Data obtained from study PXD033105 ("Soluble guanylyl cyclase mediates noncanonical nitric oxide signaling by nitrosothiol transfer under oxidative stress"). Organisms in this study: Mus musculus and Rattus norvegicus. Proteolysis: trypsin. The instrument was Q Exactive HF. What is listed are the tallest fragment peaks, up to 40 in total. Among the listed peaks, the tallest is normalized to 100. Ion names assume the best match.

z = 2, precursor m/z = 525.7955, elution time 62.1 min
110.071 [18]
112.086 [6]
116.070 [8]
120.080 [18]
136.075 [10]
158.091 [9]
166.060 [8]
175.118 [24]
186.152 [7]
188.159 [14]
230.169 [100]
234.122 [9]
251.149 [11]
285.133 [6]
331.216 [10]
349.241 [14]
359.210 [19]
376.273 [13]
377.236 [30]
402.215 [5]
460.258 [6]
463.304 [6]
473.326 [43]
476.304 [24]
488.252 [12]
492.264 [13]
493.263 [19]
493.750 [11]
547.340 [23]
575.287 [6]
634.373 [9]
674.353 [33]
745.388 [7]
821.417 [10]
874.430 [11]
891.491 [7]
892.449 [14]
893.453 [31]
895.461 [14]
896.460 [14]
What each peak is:
175.12 → y1
575.29 → y5
674.35 → y6
377.24 → b1
476.30 → b2
547.34 → b3
634.37 → b4
158.09 → y1-NH3
349.24 → a1
112.09 → immonium R-NH3
120.08 → immonium F
230.17 → cleaved tag
Interpretation: (+229.16)-FVASNQR [firm]
Theoretical neutral mass: 1049.5821 Da
Mass error: -5.4 ppm
Cleavages seen: 5 of 6
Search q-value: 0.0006
Residues whose order the peaks leave open: N5-Q6